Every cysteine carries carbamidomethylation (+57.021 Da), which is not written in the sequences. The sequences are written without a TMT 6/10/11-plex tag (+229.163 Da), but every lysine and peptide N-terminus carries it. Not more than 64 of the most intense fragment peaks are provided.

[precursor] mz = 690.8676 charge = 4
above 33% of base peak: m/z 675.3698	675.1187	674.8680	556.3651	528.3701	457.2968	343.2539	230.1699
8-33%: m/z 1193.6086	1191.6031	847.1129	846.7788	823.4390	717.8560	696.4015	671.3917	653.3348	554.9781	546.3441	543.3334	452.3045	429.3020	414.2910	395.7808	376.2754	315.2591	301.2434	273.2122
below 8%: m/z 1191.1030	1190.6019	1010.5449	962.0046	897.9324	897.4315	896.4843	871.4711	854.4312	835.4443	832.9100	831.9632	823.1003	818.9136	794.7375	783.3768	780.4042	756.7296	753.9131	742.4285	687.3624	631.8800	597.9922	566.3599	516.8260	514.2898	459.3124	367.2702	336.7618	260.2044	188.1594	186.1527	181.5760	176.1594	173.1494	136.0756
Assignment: LAEQAERYDEMVESM[+15.9949]KK
Match confidence: 0.99
Modified residues: oxidation on M15
Backbone bonds with an ion: 14 of 16
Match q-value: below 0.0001
From protein: 14-3-3 protein epsilon (Ywhae, P62259)
Residues: 13-29
Organism: Mus musculus
Observed mass: 2759.441 Da
Fragment annotation: 136.0756: Imm-Y, 230.1699: whole tag, 315.2591: a1, 343.2539: b1, 367.2702: y2++, 376.2754: y1, 414.2910: b2, 514.2898: b7++, 543.3334: b3, 653.3348: b9++, 671.3917: b4, 674.8680: p-CH4SO++++, 675.1187: p-CH4SO++++ iso1, 675.3698: p-CH4SO++++ iso2, 717.8560: b10++, 742.4285: b5, 783.3768: b11++, 832.9100: b12++, 871.4711: b6, 897.4315: b13++, 897.9324: b13++ iso1, 1010.5449: b7-NH3

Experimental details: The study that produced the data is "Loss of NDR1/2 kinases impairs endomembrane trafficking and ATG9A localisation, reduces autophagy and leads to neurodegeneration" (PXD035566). Species: Mus musculus. Experimental condition: strain: C57BL/6J background; material: hippocampus; time: postnatal day 20; extract: total proteome (phospho-enrichment flow-through), high-pH reversed-phase fraction; tmt mix: 5 control and 5 Ndr1/2 double knockout hippocampi; fraction: high-pH fraction 4. Protein digestion was performed with trypsin. Fragmentation by HCD; spectra measured on Orbitrap Eclipse.